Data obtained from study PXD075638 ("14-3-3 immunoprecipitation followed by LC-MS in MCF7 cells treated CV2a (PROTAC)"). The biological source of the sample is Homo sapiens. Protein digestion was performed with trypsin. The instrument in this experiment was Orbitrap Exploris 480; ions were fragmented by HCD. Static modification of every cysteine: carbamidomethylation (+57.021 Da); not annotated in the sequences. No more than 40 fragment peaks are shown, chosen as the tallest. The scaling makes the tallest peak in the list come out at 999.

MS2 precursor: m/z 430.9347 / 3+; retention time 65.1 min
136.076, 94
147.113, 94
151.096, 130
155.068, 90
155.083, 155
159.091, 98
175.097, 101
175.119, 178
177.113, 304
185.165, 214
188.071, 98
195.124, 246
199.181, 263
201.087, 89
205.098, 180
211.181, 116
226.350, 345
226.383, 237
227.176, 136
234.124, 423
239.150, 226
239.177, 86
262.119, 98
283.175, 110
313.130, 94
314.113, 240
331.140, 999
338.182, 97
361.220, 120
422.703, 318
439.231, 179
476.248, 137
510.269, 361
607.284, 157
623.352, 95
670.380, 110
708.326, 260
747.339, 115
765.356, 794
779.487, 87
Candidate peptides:
  LVEAVAHILGIR (weak)
Measured neutral mass: 1289.782 Da
Fragment ions: 175.12 y1+ | 779.49 y7+ | 185.17 a2+